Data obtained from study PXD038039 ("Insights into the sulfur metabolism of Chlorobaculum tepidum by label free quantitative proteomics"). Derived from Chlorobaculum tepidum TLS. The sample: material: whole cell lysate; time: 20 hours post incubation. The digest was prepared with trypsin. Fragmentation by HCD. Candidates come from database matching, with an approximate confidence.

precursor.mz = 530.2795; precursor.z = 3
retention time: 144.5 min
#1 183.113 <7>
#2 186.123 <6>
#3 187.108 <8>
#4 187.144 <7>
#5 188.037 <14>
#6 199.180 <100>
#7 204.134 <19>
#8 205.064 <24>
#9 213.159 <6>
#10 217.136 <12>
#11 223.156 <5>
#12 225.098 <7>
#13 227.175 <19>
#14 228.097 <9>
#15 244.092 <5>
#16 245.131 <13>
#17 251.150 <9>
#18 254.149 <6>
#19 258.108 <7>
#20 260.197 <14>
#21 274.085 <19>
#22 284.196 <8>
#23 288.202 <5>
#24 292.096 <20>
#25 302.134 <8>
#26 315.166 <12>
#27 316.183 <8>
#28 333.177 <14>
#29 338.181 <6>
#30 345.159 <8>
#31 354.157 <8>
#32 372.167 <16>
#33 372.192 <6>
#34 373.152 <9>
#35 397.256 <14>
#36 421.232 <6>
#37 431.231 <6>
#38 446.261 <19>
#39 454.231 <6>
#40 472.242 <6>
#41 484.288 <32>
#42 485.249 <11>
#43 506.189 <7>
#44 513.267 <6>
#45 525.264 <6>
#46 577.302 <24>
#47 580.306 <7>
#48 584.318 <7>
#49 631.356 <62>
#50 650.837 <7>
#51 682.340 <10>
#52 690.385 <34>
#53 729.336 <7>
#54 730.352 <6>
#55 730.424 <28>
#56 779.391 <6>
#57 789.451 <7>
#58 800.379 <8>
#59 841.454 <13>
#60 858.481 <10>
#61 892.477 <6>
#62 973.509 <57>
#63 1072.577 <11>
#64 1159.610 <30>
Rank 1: TAEAVAADAVIMIEGK
Match probability: 99%
Precursor error: -0.7 ppm
Intensity explained: 20%
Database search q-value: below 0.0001
Organism: Chlorobaculum tepidum
Neutral mass: 1587.817 Da
Order taken from the database: T1-E3, A4-V5, A6-D8, G15-K16
Explained peaks:
#1 183.113 <7> unknown
#2 186.123 <6> y2-H2O
#3 187.108 <8> y2-NH3
#4 187.144 <7> unknown
#5 188.037 <14> unknown
#6 199.180 <100> unknown
#7 204.134 <19> y2
#8 205.064 <24> unknown
#9 213.159 <6> unknown
#10 217.136 <12> unknown
#11 223.156 <5> unknown
#12 225.098 <7> unknown
#13 227.175 <19> unknown
#14 228.097 <9> unknown
#15 244.092 <5> unknown
#16 245.131 <13> unknown
#17 251.150 <9> unknown
#18 254.149 <6> unknown
#19 258.108 <7> unknown
#20 260.197 <14> unknown
#21 274.085 <19> unknown
#22 284.196 <8> unknown
#23 288.202 <5> unknown
#24 292.096 <20> unknown
#25 302.134 <8> b3
#26 315.166 <12> y3-H2O
#27 316.183 <8> unknown
#28 333.177 <14> y3
#29 338.181 <6> unknown
#30 345.159 <8> unknown
#31 354.157 <8> unknown
#32 372.167 <16> unknown
#33 372.192 <6> unknown
#34 373.152 <9> unknown
#35 397.256 <14> unknown
#36 421.232 <6> unknown
#37 431.231 <6> unknown
#38 446.261 <19> y4
#39 454.231 <6> b5-H2O
#40 472.242 <6> b5
#41 484.288 <32> unknown
#42 485.249 <11> unknown
#43 506.189 <7> unknown
#44 513.267 <6> unknown
#45 525.264 <6> b6-H2O
#46 577.302 <24> y5
#47 580.306 <7> unknown
#48 584.318 <7> unknown
#49 631.356 <62> unknown
#50 650.837 <7> unknown
#51 682.340 <10> unknown
#52 690.385 <34> y6
#53 729.336 <7> b8
#54 730.352 <6> unknown
#55 730.424 <28> unknown
#56 779.391 <6> unknown
#57 789.451 <7> y7
#58 800.379 <8> b9
#59 841.454 <13> unknown
#60 858.481 <10> unknown
#61 892.477 <6> unknown
#62 973.509 <57> unknown
#63 1072.577 <11> unknown
#64 1159.610 <30> unknown
Further peaks fit a co-eluting peptide: LIGM[Oxidation]SVDQVFSHIK [z=3] - b2 227.175, y2 260.197, b3 284.196, y3 397.256, b4 431.231, y4 484.288, y5 631.356, y6 730.424, y7 858.481, y8 973.509, y9 1072.577, y10 1159.610